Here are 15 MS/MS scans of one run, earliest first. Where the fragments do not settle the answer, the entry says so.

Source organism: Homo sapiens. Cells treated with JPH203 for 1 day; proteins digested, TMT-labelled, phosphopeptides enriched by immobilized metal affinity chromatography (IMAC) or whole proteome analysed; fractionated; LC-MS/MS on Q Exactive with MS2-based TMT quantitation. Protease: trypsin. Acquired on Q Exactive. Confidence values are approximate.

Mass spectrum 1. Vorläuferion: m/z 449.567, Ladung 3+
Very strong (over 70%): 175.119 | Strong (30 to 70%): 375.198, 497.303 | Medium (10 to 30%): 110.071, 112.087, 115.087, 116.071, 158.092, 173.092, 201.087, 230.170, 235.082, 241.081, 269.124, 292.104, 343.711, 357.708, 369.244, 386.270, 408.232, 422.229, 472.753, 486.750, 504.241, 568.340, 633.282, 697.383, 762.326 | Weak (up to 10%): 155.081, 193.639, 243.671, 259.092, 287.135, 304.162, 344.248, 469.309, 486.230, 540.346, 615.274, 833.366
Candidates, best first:
* [TMT6plex]-RQAQ[Deamidated]EEAER [almost certain]
Modifications: a TMT 6/10/11-plex tag on the N-terminus and deamidation on Q4
Species: Homo sapiens
Peak labels: 112.087 [Imm-R-NH3] | 158.092 [y1-NH3] | 173.092 [int(AQ[Deamidated]-CO)] | 175.119 [y1] | 193.639 [b1++] | 201.087 [int(AQ[Deamidated])] | 230.170 [whole tag] | 241.081 [int(Q[Deamidated]E-H2O)] | 259.092 [int(Q[Deamidated]E)] | 287.135 [y2-NH3] | 304.162 [y2] | 357.708 [b4++] | 375.198 [y3] | 386.270 [b1] | 422.229 [b5++] | 486.230 [y4-H2O] | 486.750 [b6++] | 497.303 [b2-NH3] | 504.241 [y4] | 568.340 [b3-NH3] | 615.274 [y5-H2O] | 633.282 [y5] | 697.383 [b4-NH3] | 762.326 [y6] | 833.366 [y7]

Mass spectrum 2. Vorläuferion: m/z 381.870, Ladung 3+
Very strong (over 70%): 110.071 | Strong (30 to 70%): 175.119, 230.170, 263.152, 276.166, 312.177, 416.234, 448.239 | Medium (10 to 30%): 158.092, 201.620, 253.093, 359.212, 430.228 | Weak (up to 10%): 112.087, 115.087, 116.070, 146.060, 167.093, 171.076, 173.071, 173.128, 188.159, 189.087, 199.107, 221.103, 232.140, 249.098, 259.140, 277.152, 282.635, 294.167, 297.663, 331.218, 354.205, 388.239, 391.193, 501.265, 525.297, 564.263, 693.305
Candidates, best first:
* [TMT6plex]-EGHSIN[Deamidated]TR [almost certain]
Modifications: a TMT 6/10/11-plex tag on the N-terminus and deamidation on N6
Species: Homo sapiens
Peak labels: 110.071 [Imm-H] | 112.087 [Imm-R-NH3] | 158.092 [y1-NH3] | 175.119 [y1] | 230.170 [whole tag] | 259.140 [y2-NH3] | 276.166 [y2] | 277.152 [b3++] | 331.218 [a1] | 359.212 [b1] | 388.239 [a2] | 391.193 [y3] | 416.234 [b2] | 525.297 [a3]

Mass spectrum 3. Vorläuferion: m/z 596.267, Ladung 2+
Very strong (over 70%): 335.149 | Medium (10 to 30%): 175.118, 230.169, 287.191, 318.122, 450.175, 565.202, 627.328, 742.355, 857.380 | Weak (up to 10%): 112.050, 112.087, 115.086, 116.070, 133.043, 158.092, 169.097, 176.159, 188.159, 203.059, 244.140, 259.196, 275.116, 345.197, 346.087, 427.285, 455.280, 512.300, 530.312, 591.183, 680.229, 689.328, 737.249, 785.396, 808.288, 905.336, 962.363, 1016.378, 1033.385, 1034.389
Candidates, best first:
* [TMT6plex]-GPAGN[Deamidated]N[Deamidated]DC[Carbamidomethyl]R [almost certain]
Modifications: a TMT 6/10/11-plex tag on the N-terminus, deamidation on N5, deamidation on N6 and carbamidomethylation on C8
Species: Homo sapiens
Peak labels: 112.087 [Imm-R-NH3] | 133.043 [Imm-C(cam)] | 158.092 [y1-NH3] | 169.097 [int(PA)] | 175.118 [y1] | 230.169 [whole tag] | 259.196 [a1] | 287.191 [b1] | 318.122 [y2-NH3] | 335.149 [y2] | 346.087 [int(N[Deamidated]N[Deamidated]D)] | 427.285 [a3] | 450.175 [y3] | 455.280 [b3] | 512.300 [b4] | 565.202 [y4] | 627.328 [b5] | 680.229 [y5] | 737.249 [y6] | 742.355 [b6] | 808.288 [y7] | 857.380 [b7] | 905.336 [y8]

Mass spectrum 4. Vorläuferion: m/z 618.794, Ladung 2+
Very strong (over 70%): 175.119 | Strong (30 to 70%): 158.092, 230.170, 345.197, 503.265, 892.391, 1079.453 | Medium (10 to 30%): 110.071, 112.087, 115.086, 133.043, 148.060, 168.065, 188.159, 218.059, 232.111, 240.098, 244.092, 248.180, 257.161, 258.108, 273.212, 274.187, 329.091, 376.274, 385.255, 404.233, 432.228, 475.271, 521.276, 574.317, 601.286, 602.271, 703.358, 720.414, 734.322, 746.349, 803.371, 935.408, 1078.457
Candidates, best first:
* [TMT6plex]-DSAN[Deamidated]QGC[Carbamidomethyl]VR [highly likely]
* [TMT6plex]-DSANQ[Deamidated]GC[Carbamidomethyl]VR [less likely]
Modifications: a TMT 6/10/11-plex tag on the N-terminus, deamidation on N4 and carbamidomethylation on C7
Species: Homo sapiens
Peak labels, taking the likeliest candidate: 112.087 [Imm-R-NH3] | 133.043 [Imm-C(cam)] | 158.092 [y1-NH3] | 175.119 [y1] | 218.059 [int(GC[Carbamidomethyl])] | 230.170 [whole tag] | 244.092 [int(N[Deamidated]Q)] | 257.161 [y2-NH3] | 274.187 [y2] | 345.197 [b1] | 404.233 [a2] | 432.228 [b2] | 475.271 [a3] | 503.265 [b3] | 602.271 [y5-NH3] | 734.322 [y6] | 746.349 [b5] | 803.371 [b6] | 892.391 [y8]

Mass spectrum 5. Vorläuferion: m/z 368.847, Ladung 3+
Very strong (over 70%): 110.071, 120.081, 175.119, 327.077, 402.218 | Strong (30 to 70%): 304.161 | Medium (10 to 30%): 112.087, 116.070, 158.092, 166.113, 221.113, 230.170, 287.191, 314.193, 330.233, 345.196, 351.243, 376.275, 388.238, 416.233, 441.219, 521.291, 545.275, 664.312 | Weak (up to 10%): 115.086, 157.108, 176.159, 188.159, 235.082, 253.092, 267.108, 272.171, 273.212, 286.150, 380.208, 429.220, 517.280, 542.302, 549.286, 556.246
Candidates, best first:
* [TMT6plex]-GDFN[Deamidated]HER [almost certain]
Modifications: a TMT 6/10/11-plex tag on the N-terminus and deamidation on N4
Species: Homo sapiens
Peak labels: 110.071 [Imm-H] | 112.087 [Imm-R-NH3] | 120.081 [Imm-F] | 157.108 [y1-H2O] | 158.092 [y1-NH3] | 175.119 [y1] | 221.113 [y3++] | 230.170 [whole tag] | 253.092 [int(N[Deamidated]H)] | 267.108 [int(HE)] | 286.150 [y2-H2O] | 287.191 [b1] | 304.161 [y2] | 402.218 [b2] | 441.219 [y3] | 521.291 [a3] | 549.286 [b3] | 556.246 [y4] | 664.312 [b4]

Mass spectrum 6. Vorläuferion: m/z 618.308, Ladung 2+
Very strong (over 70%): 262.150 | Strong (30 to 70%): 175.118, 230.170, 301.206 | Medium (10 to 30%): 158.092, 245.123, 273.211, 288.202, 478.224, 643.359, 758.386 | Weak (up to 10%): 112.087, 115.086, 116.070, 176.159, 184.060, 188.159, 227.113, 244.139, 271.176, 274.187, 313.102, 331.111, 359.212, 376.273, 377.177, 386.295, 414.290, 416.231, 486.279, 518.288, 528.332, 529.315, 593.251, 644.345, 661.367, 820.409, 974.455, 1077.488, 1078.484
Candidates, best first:
* [TMT6plex]-AINDN[Deamidated]TN[Deamidated]SR [almost certain]
Modifications: a TMT 6/10/11-plex tag on the N-terminus, deamidation on N5 and deamidation on N7
Species: Homo sapiens
Peak labels: 112.087 [Imm-R-NH3] | 158.092 [y1-NH3] | 175.118 [y1] | 230.170 [whole tag] | 244.139 [y2-H2O] | 245.123 [y2-NH3] | 262.150 [y2] | 273.211 [a1] | 301.206 [b1] | 377.177 [y3] | 386.295 [a2] | 414.290 [b2] | 478.224 [y4] | 528.332 [b3] | 593.251 [y5] | 643.359 [b4] | 758.386 [b5] | 974.455 [b7]

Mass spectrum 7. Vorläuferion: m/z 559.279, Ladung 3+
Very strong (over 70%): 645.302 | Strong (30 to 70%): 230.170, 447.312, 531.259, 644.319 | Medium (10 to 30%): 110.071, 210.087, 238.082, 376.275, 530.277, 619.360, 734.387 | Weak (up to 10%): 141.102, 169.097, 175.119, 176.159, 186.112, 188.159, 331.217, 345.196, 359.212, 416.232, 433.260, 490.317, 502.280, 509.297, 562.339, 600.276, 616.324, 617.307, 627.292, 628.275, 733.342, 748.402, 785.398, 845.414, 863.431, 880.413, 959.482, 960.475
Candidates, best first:
* [TMT6plex]-EGN[Deamidated]NPAEN[Deamidated]GDAK[TMT6plex] [about even]
* [TMT6plex]-EGNN[Deamidated]PAEN[Deamidated]GDAK[TMT6plex] [about even]
Species: Homo sapiens
Peak labels, taking the likeliest candidate: 141.102 [int(PA-CO)] | 169.097 [int(PA)] | 230.170 [whole tag] | 331.217 [a1] | 359.212 [b1] | 376.275 [y1] | 416.232 [b2] | 447.312 [y2] | 531.259 [b3] | 562.339 [y3] | 617.307 [a4] | 619.360 [y4] | 627.292 [b4-H2O] | 628.275 [b4-NH3] | 645.302 [b4] | 734.387 [y5] | 845.414 [y6-H2O] | 863.431 [y6]

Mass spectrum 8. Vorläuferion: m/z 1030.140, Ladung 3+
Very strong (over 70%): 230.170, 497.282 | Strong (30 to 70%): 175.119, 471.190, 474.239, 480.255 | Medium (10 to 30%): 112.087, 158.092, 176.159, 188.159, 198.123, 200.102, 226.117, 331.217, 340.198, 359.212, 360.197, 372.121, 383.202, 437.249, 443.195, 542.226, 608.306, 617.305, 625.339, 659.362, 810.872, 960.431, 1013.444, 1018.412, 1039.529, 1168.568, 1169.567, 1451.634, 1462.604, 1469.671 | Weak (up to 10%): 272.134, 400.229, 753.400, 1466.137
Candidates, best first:
* [TMT6plex]-EDGNEEDK[TMT6plex]EN[Deamidated]QGDETQGQQPPQR isolated at M+1 [about even]
* [TMT6plex]-EDGNEEDK[TMT6plex]ENQ[Deamidated]GDETQGQQPPQR isolated at M+1 [less likely]
* [TMT6plex]-EDGNEEDK[TMT6plex]EN[Deamidated]Q[Deamidated]GDETQGQQPPQR [less likely]
Species: Homo sapiens
Peak labels, taking the likeliest candidate: 112.087 [Imm-R-NH3] | 158.092 [y1-NH3] | 175.119 [y1] | 198.123 [int(QP-CO)] | 226.117 [int(QP)] | 230.170 [whole tag] | 331.217 [a1] | 359.212 [b1] | 383.202 [y3-NH3] | 400.229 [y3] | 474.239 [b2] | 480.255 [y4-NH3] | 497.282 [y4] | 625.339 [y5] | 753.400 [y6] | 960.431 [b13++] | 1018.412 [b7] | 1039.529 [y9] | 1168.568 [y10] | 1169.567 [y10 isotope]

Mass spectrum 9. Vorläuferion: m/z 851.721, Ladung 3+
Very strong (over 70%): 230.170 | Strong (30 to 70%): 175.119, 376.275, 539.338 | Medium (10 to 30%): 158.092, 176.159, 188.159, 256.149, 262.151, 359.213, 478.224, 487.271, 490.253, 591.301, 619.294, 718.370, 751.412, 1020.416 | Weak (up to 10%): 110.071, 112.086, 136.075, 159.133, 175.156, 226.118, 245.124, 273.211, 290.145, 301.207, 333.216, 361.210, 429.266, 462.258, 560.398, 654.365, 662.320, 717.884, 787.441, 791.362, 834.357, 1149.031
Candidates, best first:
* [TMT6plex]-ESESEAK[TMT6plex]VDGETAS[Phospho]DSESR isolated at M+2 [about even]
* [TMT6plex]-ESESEAK[TMT6plex]VDGET[Phospho]ASDSESR isolated at M+2 [less likely]
Species: Homo sapiens
Peak labels, taking the likeliest candidate: 112.086 [Imm-R-NH3] | 158.092 [y1-NH3] | 175.119 [y1] | 230.170 [whole tag] | 245.124 [y2-NH3] | 262.151 [y2] | 359.213 [b1] | 478.224 [y4] | 662.320 [b4] | 791.362 [b5] | 834.357 [y8-H3PO4] | 1020.416 [y10-H3PO4]

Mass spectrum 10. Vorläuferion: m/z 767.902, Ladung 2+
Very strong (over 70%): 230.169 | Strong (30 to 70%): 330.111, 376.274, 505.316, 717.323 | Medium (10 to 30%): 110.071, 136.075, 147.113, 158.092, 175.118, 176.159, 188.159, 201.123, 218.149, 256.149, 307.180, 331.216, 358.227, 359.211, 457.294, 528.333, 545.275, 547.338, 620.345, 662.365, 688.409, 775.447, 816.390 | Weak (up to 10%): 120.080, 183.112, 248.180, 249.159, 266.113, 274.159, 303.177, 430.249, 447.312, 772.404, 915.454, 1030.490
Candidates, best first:
* [TMT6plex]-EADGDVVN[Deamidated]EK[TMT6plex] [almost certain]
Modifications: a TMT 6/10/11-plex tag on the N-terminus, deamidation on N8 and a TMT 6/10/11-plex tag on K10
Species: Homo sapiens
Peak labels: 230.169 [whole tag] | 331.216 [a1] | 359.211 [b1] | 376.274 [y1] | 430.249 [b2] | 505.316 [y2] | 545.275 [b3] | 620.345 [y3] | 717.323 [b5] | 816.390 [b6] | 915.454 [b7] | 1030.490 [b8]

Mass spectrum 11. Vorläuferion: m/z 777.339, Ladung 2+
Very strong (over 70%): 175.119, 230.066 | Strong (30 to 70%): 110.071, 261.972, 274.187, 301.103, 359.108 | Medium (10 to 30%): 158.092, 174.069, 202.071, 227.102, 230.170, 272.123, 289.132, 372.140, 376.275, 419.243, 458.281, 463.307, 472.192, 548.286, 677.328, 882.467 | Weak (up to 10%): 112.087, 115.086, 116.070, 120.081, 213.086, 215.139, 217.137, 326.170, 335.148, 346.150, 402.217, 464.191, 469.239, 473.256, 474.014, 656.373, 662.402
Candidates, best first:
* [TMT6plex]-LN[Deamidated]C[Carbamidomethyl]EDIDEC[Carbamidomethyl]R [less likely]
Peak labels: 112.087 [Imm-R-NH3] | 158.092 [y1-NH3] | 175.119 [y1] | 230.170 [whole tag] | 335.148 [y2] | 458.281 [b2] | 464.191 [y3]

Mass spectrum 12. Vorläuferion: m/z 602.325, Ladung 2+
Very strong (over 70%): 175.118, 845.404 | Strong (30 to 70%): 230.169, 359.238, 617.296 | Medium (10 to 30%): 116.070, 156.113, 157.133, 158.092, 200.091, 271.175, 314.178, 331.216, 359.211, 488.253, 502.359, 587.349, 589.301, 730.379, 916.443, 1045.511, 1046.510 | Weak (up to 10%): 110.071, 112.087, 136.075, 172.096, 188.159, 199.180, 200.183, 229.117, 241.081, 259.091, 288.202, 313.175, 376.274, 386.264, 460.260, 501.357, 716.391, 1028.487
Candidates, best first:
* [TMT6plex]-EEELN[Deamidated]AIR [almost certain]
Modifications: a TMT 6/10/11-plex tag on the N-terminus and deamidation on N5
Species: Homo sapiens
Peak labels: 112.087 [Imm-R-NH3] | 158.092 [y1-NH3] | 175.118 [y1] | 229.117 [int(LN[Deamidated])] | 230.169 [whole tag] | 241.081 [int(EE-H2O)] | 259.091 [int(EE)] | 271.175 [y2-NH3] | 288.202 [y2] | 331.216 [a1] | 359.211 [b1] | 359.238 [y3] | 460.260 [a2] | 488.253 [b2] | 587.349 [y5] | 589.301 [a3] | 617.296 [b3] | 716.391 [y6] | 730.379 [b4] | 845.404 [b5] | 916.443 [b6]

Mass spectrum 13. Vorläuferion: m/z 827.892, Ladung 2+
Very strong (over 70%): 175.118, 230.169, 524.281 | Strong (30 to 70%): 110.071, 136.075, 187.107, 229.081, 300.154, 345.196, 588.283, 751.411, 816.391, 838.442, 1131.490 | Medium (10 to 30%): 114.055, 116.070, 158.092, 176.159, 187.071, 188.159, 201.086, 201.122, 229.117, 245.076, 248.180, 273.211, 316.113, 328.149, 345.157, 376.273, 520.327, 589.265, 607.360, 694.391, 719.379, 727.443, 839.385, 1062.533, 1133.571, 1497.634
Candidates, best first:
* [TMT6plex]-N[Deamidated]EDLNAEDVYSR [about even]
Peak labels: 136.075 [Imm-Y] | 158.092 [y1-NH3] | 175.118 [y1] | 230.169 [whole tag] | 316.113 [int(AED)] | 345.196 [b1] | 524.281 [y4] | 589.265 [b3] | 816.391 [b5] | 839.385 [y7] | 1131.490 [b8]

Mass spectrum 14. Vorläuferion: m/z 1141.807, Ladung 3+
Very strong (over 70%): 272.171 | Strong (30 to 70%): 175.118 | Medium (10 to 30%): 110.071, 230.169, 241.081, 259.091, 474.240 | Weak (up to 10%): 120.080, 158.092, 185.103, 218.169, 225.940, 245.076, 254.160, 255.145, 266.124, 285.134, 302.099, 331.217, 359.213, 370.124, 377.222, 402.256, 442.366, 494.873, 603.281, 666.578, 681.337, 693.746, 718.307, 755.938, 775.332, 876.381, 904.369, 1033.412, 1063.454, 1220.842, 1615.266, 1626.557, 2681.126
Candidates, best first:
* [TMT6plex]-EN[Deamidated]EN[Deamidated]GEEEEEEAEFGEEDLFHQQGDPR [highly likely]
Modifications: a TMT 6/10/11-plex tag on the N-terminus, deamidation on N2 and deamidation on N4
Species: Homo sapiens
Peak labels: 110.071 [Imm-H] | 120.080 [Imm-F] | 158.092 [y1-NH3] | 175.118 [y1] | 230.169 [whole tag] | 241.081 [int(EE-H2O)] | 245.076 [int(N[Deamidated]E)] | 254.160 [y2-H2O] | 255.145 [y2-NH3] | 259.091 [int(EE)] | 266.124 [int(HQ)] | 272.171 [y2] | 285.134 [int(FH)] | 302.099 [int(EN[Deamidated]G)] | 331.217 [a1] | 359.213 [b1] | 474.240 [b2] | 603.281 [b3] | 718.307 [b4] | 775.332 [b5] | 876.381 [a6] | 904.369 [b6] | 1033.412 [b7]

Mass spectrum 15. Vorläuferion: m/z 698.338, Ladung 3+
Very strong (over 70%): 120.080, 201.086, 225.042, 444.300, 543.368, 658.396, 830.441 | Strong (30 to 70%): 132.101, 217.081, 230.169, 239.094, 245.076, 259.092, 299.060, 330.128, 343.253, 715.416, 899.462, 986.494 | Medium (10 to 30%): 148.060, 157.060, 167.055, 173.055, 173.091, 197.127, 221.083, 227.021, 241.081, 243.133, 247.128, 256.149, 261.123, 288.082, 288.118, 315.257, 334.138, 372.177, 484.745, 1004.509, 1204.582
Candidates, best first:
* [TMT6plex]-ITVN[Deamidated]GDSSAEAEELAN[Deamidated]EI [almost certain]
Modifications: a TMT 6/10/11-plex tag on the N-terminus, deamidation on N4 and deamidation on N16
Species: Homo sapiens
Peak labels: 132.101 [y1] | 173.055 [int(N[Deamidated]G)] | 173.091 [int(AE-CO)] | 201.086 [int(AE)] | 217.081 [int(N[Deamidated]E-CO)] | 230.169 [whole tag] | 241.081 [int(EE-H2O)] | 243.133 [y2-H2O] | 245.076 [int(N[Deamidated]E)] | 259.092 [int(EE)] | 288.082 [int(N[Deamidated]GD)] | 288.118 [int(SAE)] | 315.257 [a1] | 330.128 [int(EAE)] | 343.253 [b1] | 372.177 [int(EEL)] | 444.300 [b2] | 543.368 [b3] | 658.396 [b4] | 715.416 [b5] | 830.441 [b6] | 899.462 [b7-H2O] | 986.494 [b8-H2O] | 1004.509 [b8] | 1204.582 [b10]